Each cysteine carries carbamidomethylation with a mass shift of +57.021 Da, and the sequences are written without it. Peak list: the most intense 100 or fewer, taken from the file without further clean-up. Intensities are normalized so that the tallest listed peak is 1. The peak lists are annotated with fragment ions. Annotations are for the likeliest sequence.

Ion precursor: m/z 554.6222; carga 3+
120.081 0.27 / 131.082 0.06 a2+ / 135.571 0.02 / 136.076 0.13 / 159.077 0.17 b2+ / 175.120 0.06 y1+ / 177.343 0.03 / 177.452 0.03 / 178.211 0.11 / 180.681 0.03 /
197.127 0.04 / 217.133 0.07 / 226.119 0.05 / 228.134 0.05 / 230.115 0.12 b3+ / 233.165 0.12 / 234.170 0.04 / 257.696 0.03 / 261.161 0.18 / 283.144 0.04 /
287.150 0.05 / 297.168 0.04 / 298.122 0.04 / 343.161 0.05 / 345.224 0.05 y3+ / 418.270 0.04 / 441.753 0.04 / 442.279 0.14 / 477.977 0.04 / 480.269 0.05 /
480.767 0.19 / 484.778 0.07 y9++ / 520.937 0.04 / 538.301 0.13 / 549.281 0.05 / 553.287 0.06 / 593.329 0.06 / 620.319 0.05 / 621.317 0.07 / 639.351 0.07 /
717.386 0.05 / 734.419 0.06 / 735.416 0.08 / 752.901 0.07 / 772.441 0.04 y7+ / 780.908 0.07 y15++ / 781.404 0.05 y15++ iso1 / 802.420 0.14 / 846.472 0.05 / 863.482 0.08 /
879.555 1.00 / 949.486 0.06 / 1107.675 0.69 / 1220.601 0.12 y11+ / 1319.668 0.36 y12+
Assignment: TGAIVDVPVGEQLLGR with a calcium ion in place of two protons (+37.947 Da); the site is not settled 0.90

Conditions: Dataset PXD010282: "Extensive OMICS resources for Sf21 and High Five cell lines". Species in the dataset: Spodoptera frugiperda and Trichoplusia ni. The sample: strain: High Five; material: cells; extract: tryptic peptides, high pH reversed-phase prefractionated; method: MaxQuant Andromeda peak list, HCD FTMS. The proteins were cleaved with trypsin. Note that fragments of known charge are reported as if singly charged.